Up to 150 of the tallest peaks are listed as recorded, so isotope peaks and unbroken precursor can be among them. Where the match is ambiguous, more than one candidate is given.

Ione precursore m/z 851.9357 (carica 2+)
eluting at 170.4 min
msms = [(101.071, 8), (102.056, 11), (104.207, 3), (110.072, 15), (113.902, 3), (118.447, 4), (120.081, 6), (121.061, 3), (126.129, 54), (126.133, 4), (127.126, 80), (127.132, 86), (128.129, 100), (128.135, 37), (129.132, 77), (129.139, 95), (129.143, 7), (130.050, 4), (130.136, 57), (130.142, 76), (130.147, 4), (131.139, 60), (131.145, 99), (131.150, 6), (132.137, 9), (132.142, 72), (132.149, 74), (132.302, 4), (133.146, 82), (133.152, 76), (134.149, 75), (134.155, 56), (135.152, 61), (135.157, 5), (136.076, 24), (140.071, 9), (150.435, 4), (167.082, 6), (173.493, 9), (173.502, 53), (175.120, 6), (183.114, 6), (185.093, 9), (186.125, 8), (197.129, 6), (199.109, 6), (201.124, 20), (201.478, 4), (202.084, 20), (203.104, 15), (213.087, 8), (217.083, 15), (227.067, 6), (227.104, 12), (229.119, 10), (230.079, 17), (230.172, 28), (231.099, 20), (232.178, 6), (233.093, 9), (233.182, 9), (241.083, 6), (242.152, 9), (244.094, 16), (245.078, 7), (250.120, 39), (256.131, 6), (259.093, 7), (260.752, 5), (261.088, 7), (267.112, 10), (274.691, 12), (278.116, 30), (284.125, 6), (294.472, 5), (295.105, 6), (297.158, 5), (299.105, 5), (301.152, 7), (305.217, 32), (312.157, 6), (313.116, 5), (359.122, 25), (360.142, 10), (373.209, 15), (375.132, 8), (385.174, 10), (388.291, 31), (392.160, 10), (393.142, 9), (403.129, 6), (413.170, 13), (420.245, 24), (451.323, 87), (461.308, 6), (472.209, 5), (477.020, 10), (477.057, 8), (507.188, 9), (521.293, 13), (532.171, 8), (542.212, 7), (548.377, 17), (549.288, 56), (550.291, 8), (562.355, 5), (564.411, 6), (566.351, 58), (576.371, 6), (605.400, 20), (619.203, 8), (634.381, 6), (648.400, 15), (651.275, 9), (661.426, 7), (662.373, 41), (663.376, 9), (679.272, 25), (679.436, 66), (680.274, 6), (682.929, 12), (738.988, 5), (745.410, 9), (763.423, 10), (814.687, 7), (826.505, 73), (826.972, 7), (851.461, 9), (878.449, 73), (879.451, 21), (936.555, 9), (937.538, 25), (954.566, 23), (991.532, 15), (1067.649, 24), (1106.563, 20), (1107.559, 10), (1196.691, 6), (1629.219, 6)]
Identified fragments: 451.32 -> y1 +K(tmtpro), 566.35 -> y2 +D, 679.44 -> y3 +L, 826.51 -> y4 +F, 954.57 -> y5 +Q, 1067.65 -> y6 +L, 1196.69 -> y7 +E, 278.12 -> b2 +NY, 392.16 -> b3 +N, 507.19 -> b4 +D, 661.43 -> y3-H2O, 936.56 -> y5-H2O, 937.54 -> y5-NH3, 261.09 -> b2-NH3, 375.13 -> b3-NH3, 619.20 -> b5-NH3, 250.12 -> a2, 359.12 -> int. NDE, 393.14 -> int. YND, 472.21 -> int. NDEL, 101.07 -> Q immonium, 102.06 -> E immonium, 120.08 -> F immonium, 136.08 -> Y immonium, 305.22 -> whole tag, 126.13 -> reporter ion, 126.13 -> reporter ion, 127.13 -> reporter ion, 127.13 -> reporter ion, 128.13 -> reporter ion, 128.14 -> reporter ion, 129.13 -> reporter ion, 129.14 -> reporter ion, 129.14 -> reporter ion, 130.14 -> reporter ion, 130.14 -> reporter ion, 130.15 -> reporter ion, 131.14 -> reporter ion, 131.15 -> reporter ion, 131.15 -> reporter ion, 132.14 -> reporter ion, 132.14 -> reporter ion, 132.15 -> reporter ion, 133.15 -> reporter ion, 133.15 -> reporter ion, 134.15 -> reporter ion, 134.16 -> reporter ion, 135.15 -> reporter ion, 135.16 -> reporter ion
Best match: NYNDELQFLDK(tmtpro) - secure, 99%
Formula: C70[13C]7H116N16[15N]2O25; Calculated mass: 1701.8535 Da; Matched intensity: 65%; Bonds covered: 9 of 10; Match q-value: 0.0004; Source protein: RNA-splicing ligase RtcB homolog (Rtcb, Q99LF4); Protein positions: 4-14; Species: Mus musculus; Order not fixed by the main ion series: N1-Y2

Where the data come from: Sample: Mus musculus. The proteins underwent trypsin digestion. Fragment spectra were generated by HCD and measured on Orbitrap Fusion.